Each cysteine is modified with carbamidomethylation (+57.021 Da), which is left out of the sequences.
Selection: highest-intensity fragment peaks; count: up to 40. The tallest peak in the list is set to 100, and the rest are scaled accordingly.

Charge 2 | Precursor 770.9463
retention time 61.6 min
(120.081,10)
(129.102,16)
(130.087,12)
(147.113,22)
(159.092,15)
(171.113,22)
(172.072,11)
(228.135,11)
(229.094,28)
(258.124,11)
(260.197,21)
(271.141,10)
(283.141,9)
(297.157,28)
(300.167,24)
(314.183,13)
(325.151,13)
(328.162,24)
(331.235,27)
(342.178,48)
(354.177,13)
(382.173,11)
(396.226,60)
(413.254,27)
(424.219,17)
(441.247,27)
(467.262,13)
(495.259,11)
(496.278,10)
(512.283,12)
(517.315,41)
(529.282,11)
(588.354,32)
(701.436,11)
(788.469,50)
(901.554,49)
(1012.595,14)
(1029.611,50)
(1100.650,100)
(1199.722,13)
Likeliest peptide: LGGNVAQLSLAWALK (0.99)
Mods: none
Chemical formula: C71H117N19O19
Calculated mass: 1539.8773 Da
Share of listed intensity explained: 80%
Backbone bonds with an ion: 13 of 14
Protein: NADP-dependent oxidoreductase domain-containing protein (FUG_LOCUS144991, A0A2H3GDA2)
Taxon: Gibberella zeae
Order taken from the database: L1-G2
Assigned peaks:
- y10, 1100.65
- y7, 788.47
- y9, 1029.61
- y8, 901.55
- b4, 342.18
- y4, 517.32
- y5, 588.35
- int. GGN, 229.09
- b5, 441.25
- y3, 331.24
- a5, 413.25
- int. GGNV, 328.16
- b2, 171.11
- y1, 147.11
- y2, 260.20
- b5-NH3, 424.22
- y1-H2O, 129.10
- imm. W, 159.09
- y9-NH3, 1012.60
- a4, 314.18
- y11, 1199.72
- b4-NH3, 325.15
- y1-NH3, 130.09
- b6, 512.28
- int. GN, 172.07
- y6, 701.44
- b6-NH3, 495.26
- int. AW, 258.12
- b3, 228.14
- int. GNV, 271.14

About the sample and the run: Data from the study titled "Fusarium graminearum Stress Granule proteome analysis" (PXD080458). Material from Fusarium graminearum was analysed. Sample details: extract: stress granule-enriched fraction. The peptides come from proteins digested with trypsin. Acquisition instrument: Q Exactive.